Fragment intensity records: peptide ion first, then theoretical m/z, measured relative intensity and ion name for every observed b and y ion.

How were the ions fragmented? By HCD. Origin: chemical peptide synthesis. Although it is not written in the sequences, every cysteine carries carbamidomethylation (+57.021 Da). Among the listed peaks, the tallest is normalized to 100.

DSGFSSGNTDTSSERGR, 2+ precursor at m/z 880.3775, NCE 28
```
175.119 1 y1
232.140 2 y2
260.088 1 b3
388.242 6 y3
407.156 1 b4
494.188 2 b5
504.739 1 y9 2+
561.760 1 y10 2+
581.220 1 b6
590.271 1 y11 2+
633.787 2 y12 2+
677.303 1 y13 2+
691.348 1 y6
750.837 1 y14 2+
752.285 1 b8
779.348 3 y15 2+
792.396 25 y7
822.864 100 y16 2+
853.332 2 b9
907.423 1 y8
968.359 9 b10
1372.514 1 b14
```

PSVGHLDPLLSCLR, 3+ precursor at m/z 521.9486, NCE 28
```
175.119 4 y1
185.092 6 b2
239.624 5 b5 2+
268.136 3 y4 2+
288.203 2 y2
296.166 4 b6 2+
324.679 5 y5 2+
353.680 100 b7 2+
402.206 20 b8 2+
429.747 50 y7 2+
448.234 8 y3
458.748 24 b9 2+
478.241 14 b5
487.260 5 y8 2+
515.290 6 b10 2+
535.266 72 y4
591.325 5 b6
640.843 6 y11 2+
648.350 69 y5
690.377 9 y12 2+
706.352 39 b7
733.893 29 y13 2+
761.434 11 y6
803.405 6 b8
858.487 54 y7
916.489 21 b9
973.514 8 y8
1086.598 2 y9
```

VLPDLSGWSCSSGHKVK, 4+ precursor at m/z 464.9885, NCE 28
```
147.113 47 y1
213.160 43 b2
246.181 9 y2
371.714 13 y7 2+
425.239 17 b4
451.729 35 y8 2+
495.245 100 y9 2+
511.335 7 y4
548.931 61 y15 3+
568.357 7 y5
588.285 27 y10 2+
616.796 65 y11 2+
655.389 13 y6
660.312 35 y12 2+
682.377 9 b7
716.854 17 y13 2+
742.421 29 y7
774.367 20 y14 2+
902.451 12 y8
989.483 16 y9
```

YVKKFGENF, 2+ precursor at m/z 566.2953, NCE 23
```
166.086 11 y1
263.139 53 b2
280.129 17 y2
435.229 53 y7 2+
466.193 3 y4
483.756 35 b8 2+
484.764 18 y8 2+
519.329 9 b4
613.262 10 y5
666.397 6 b5
741.357 28 y6
869.452 100 y7
966.504 4 b8
968.520 7 y8
```

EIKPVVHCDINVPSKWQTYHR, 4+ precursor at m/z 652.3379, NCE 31
```
175.119 30 y1
243.134 13 b2
312.178 7 y2
352.677 3 y5 2+
371.229 4 b3
445.717 16 y6 2+
475.241 9 y3
509.764 15 y7 2+
510.272 6 y12 3+
576.289 32 y4
596.313 5 b10 2+
601.807 84 y9 2+
601.958 6 y14 3+
647.644 30 y15 3+
651.341 16 y10 2+
666.419 6 b6
680.667 7 y16 3+
702.869 9 b12 2+
704.347 43 y5
708.363 19 y11 2+
746.041 100 y18 3+
764.905 17 y12 2+
788.739 25 y19 3+
822.418 28 y13 2+
890.427 39 y6
902.433 29 y14 2+
970.963 12 y15 2+
1020.497 6 y16 2+
1202.607 29 y9
```

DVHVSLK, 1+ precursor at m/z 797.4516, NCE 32
```
147.113 3 y1
347.229 15 y3
352.162 100 b3
446.297 19 y4
451.230 70 b4
538.262 27 b5
583.356 13 y5
651.346 5 b6
682.425 4 y6
```

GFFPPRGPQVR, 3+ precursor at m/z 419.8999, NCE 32
```
175.119 16 y1
205.097 10 b2
274.187 1 y2
356.714 3 y6 2+
405.241 39 y7 2+
453.767 100 y8 2+
499.299 2 y4
527.301 64 y9 2+
556.320 10 y5
712.421 1 y6
809.474 2 y7
```

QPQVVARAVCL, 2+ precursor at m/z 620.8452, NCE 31
```
132.102 11 y1
292.133 40 y2
555.298 24 b10 2+
618.339 15 y5
689.376 75 y6
788.445 100 y7
887.513 42 y8
1015.572 90 y9
```

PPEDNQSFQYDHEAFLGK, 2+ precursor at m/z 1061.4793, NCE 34
```
147.113 6 y1
195.113 5 b2
204.134 21 y2
317.218 18 y3
324.155 11 b3
439.182 33 b4
464.287 18 y4
535.324 23 y5
553.225 10 b5
664.366 13 y6
681.284 12 b6
729.800 48 b12 2+
768.316 6 b7
794.321 100 b13 2+
801.425 18 y7
829.840 98 b14 2+
903.374 29 b15 2+
915.384 6 b8
959.916 10 b16 2+
1012.953 11 y17 2+
1043.443 10 b9
1079.516 6 y9
1206.506 8 b10
1321.533 37 b11
1441.675 8 y12
1458.592 6 b12
1587.635 8 b13
```

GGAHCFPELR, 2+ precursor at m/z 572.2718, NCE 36
```
175.119 26 y1
288.203 53 y2
323.146 22 b4
479.732 34 y7 2+
483.177 14 b5
514.298 39 y4
630.245 10 b6
661.367 51 y5
821.397 100 y6
856.341 6 b8
958.456 11 y7
```

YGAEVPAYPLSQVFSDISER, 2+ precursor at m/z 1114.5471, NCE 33
```
175.119 8 y1
221.092 22 b2
292.129 23 b3
391.194 10 y3
421.172 47 b4
504.278 21 y4
520.240 13 b5
619.305 5 y5
688.330 6 b7
689.354 15 y12 2+
706.337 11 y6
770.886 11 y13 2+
851.393 9 b8
853.405 15 y7
854.931 18 y15 2+
904.465 3 y16 2+
952.473 11 y8
1080.532 8 y9
1167.564 16 y10
1280.648 5 y11
1377.701 100 y12
1540.764 11 y13
1611.801 3 y14
1708.854 55 y15
```